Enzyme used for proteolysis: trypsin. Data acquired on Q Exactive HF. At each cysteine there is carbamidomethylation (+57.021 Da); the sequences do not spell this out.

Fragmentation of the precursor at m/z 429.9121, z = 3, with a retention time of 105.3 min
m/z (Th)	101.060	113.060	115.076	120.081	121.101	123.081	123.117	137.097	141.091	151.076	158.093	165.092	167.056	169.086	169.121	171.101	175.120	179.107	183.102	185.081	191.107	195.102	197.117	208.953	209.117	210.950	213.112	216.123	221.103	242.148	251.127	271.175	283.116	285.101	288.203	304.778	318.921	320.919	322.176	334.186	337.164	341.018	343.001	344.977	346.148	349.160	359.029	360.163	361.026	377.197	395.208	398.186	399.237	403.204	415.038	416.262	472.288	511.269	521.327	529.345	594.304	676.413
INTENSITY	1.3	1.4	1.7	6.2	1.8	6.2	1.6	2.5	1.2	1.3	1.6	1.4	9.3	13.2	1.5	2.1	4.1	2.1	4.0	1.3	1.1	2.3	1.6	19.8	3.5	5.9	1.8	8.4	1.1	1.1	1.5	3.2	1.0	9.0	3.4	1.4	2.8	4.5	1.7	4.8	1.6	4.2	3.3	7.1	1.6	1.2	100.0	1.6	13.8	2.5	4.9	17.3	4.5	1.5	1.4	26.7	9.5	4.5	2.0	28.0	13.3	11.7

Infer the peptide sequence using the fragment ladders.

A precursor at m/z 429.9121 with charge 3+ means a neutral mass of 1286.714 Da.

y fragments, read from the C-terminus, starting with one water and one proton (19.018):
y1 175.120: +156.102 = R
y2 288.203: +113.083 = L/I
y3 416.262: +128.059 = Q
y4 529.345: +113.083 = L/I
y5 676.413: +147.068 = F
Mass difference, last y ion to MH+: 611.31 = a gap, left open

In the b series, reading runs from the N-terminus and begins at a proton (1.007):
b2 285.101: +284.094 = tentatively H + M(+15.99), order unknown
b3 398.186: +113.085 = L/I
b4 511.269: +113.083 = L/I

b 511.269 plus y 676.413 differs from the neutral mass plus two protons by 101.05 = T

Reading, N- to C-terminus: [284.094 Da]LLTFLQLR (unresolved stretches are given as masses). I and L are not distinguished.

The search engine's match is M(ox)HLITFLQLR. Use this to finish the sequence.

- M(ox)H: calculated 284.094, observed 284.094
Its calculated mass is 1286.717 Da, and the precursor gives 1286.714.

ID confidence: 99%
Interpreted peaks: imm(F) at 120.081 | y(1)-17 at 158.093 | y(1) at 175.120 | b(2)-64 at 221.103 | y(2)-17 at 271.175 | b(2) at 285.101 | y(2) at 288.203 | b(3)-64 at 334.186 | b(3) at 398.186 | y(3)-17 at 399.237 | y(3) at 416.262 | b(4) at 511.269 | y(4) at 529.345 | b(5)-18 at 594.304 | y(5) at 676.413